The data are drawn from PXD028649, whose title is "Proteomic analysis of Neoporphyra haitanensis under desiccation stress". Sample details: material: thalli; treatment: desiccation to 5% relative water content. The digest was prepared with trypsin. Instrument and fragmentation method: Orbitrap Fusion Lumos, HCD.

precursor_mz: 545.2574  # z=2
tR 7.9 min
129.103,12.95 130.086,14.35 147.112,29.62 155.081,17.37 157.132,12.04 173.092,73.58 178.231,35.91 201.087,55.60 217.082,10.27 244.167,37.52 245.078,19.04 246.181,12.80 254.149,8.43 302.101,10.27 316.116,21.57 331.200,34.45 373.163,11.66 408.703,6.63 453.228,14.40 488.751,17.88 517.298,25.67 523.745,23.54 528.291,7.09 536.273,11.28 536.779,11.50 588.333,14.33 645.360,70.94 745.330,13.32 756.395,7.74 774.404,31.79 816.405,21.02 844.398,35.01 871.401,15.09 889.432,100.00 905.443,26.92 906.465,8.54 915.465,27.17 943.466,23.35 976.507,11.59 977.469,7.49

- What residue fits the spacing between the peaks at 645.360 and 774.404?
  The gap comes to 129.044. The residue that fits is glutamate (E), residue mass 129.043.

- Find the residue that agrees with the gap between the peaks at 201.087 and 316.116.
  The peaks are 115.029 apart, matching aspartate (D) with residue mass 115.027.

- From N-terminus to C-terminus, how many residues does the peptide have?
  Its length is 11 residues.

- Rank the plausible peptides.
  AEDEGASVSPK
Confidence: firm, 99%

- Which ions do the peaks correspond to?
  147.112 → y1
244.167 → y2
331.200 → y3
517.298 → y5
588.333 → y6
645.360 → y7
774.404 → y8
889.432 → y9
201.087 → b2
316.116 → b3
129.103 → y1-H2O
130.086 → y1-NH3
756.395 → y8-H2O
173.092 → a2
217.082 → int ED-CO
245.078 → int ED
302.101 → int DEG

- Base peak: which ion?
  At m/z 889.432: y9, corresponding to the last 9 residues (DEGASVSPK), charge 1+.

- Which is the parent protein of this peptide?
  Uncharacterized protein (I4F81_009017, A0ACC3C979, Pyropia yezoensis), residues 278 to 288.

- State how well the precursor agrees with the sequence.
  The theoretical m/z is 545.2566, which gives an error of +1.5 ppm.

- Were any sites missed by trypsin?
  Zero.